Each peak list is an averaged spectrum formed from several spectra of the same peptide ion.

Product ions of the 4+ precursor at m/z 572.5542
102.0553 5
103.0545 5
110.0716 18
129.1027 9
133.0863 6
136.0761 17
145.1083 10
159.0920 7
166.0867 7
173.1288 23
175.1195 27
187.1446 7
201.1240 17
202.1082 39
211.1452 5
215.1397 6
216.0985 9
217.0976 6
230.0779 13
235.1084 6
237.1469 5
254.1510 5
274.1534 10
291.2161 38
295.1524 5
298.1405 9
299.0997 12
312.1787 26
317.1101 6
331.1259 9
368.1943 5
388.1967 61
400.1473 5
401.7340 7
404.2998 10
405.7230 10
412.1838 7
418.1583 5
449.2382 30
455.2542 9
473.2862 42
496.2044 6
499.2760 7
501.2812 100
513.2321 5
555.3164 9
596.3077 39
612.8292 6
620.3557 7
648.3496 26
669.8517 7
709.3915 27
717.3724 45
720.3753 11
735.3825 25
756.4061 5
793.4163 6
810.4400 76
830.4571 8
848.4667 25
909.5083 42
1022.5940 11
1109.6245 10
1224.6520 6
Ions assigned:
175.1195	y(1)
312.1787	y(2)
449.2382	y(3)
596.3077	y(4)
709.3915	y(5)
810.4400	y(6)
405.7230	y(6)^2
909.5083	y(7)
455.2542	y(7)^2
1022.5940	y(8)
1109.6245	y(9)
555.3164	y(9)^2
1224.6520	y(10)
612.8292	y(10)^2
669.8517	y(11)^2
720.3753	y(12)^2
274.1534	b(1)
388.1967	b(2)
501.2812	b(3)
648.3496	b(4)
735.3825	b(5)
848.4667	b(6)
295.1524	y(2)-NH3
793.4163	y(6)-NH3
717.3724	b(5)-H2O
830.4571	b(6)-H2O
473.2862	a(3)
620.3557	a(4)
173.1288	internal SL-CO
187.1446	internal LT-CO
201.1240	internal SL
215.1397	internal LT
216.0985	internal TN
217.0976	internal FS-H2O
230.0779	internal ND
235.1084	internal FS
299.0997	internal NDS-H2O
317.1101	internal NDS
331.1259	internal TND
418.1583	internal TNDS
499.2760	internal TLFH
102.0553	imm E
110.0716	imm H
145.1083	cleaved tag
Rank 1: (+144.10)-ENIFSLTNDSLVTLFHHR
Confidence: 0.99
Alternative assignments: n/a
Modifications: an iTRAQ 4-plex tag on the N-terminus; Formula: C100[13C]3H159N28[15N]O30; Stretches of unproven order: none

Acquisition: Sample species: Plasmodium falciparum. The method of fragmentation was HCD.